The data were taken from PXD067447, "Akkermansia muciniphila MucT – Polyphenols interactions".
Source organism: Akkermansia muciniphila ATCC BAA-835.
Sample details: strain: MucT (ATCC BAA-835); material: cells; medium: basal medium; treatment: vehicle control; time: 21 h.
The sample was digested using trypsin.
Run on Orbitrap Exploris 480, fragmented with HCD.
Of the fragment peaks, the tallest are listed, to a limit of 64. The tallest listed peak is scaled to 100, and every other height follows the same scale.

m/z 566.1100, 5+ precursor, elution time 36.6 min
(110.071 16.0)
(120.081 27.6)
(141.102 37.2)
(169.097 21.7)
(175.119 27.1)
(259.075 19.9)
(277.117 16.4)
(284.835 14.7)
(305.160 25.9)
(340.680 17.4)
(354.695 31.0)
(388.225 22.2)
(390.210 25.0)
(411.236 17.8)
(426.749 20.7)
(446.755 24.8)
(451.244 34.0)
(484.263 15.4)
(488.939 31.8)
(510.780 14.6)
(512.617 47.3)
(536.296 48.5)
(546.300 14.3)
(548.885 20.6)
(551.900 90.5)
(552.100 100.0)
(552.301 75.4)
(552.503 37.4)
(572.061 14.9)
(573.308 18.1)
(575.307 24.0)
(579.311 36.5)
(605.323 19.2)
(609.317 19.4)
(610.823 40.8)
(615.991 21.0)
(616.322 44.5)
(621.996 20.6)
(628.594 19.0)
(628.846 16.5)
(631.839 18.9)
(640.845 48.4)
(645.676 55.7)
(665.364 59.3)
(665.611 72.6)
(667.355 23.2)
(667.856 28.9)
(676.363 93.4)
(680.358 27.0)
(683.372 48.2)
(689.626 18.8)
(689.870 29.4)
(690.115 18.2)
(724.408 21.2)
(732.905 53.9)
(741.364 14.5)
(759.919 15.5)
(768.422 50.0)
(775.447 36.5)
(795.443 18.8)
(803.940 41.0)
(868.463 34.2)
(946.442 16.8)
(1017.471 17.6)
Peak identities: 175.119 (y1 +R), 426.749 (y6 2+), 284.835 (y6 3+), 484.263 (y7 2+ +D), 605.323 (y9 2+ +LE), 640.845 (y10 2+ +A), 676.363 (y11 2+ +A), 451.244 (y11 3+), 732.905 (y12 2+ +L), 488.939 (y12 3+), 768.422 (y13 2+ +A), 512.617 (y13 3+), 803.940 (y14 2+ +A), 536.296 (y14 3+), 868.463 (y15 2+ +E), 579.311 (y15 3+), 621.996 (y16 3+ +Q), 645.676 (y17 3+ +A), 683.372 (y18 3+ +L), 551.900 (y24 5+), 169.097 (b2 +AP), 340.680 (b6 2+), 390.210 (b7 2+ +V), 446.755 (b8 2+ +L), 546.300 (b10 2+ +AQ), 610.823 (b11 2+ +E), 631.839 (y10-H2O 2+), 667.355 (y11-H2O 2+), 141.102 (a2), 609.317 (internal PFNLH), 110.071 (imm. H), 120.081 (imm. F), 552.100 (y24 5+ iso1), 552.301 (y24 5+ iso2), 552.503 (y24 5+ iso3), 667.856 (y11-H2O 2+ iso1)
Candidate: APFNLHVLAQEAALAALEDREHVRR
Assignment confidence: very strong, 99%
Lower-ranked matches: none in contention
PTMs: none; Precursor error: +3.1 ppm; Source protein: Histidinol-phosphate aminotransferase (hisC, B2UPR9); Position in protein: 254-278; Order taken from the database: F3-H6, L17-E18, R20-R24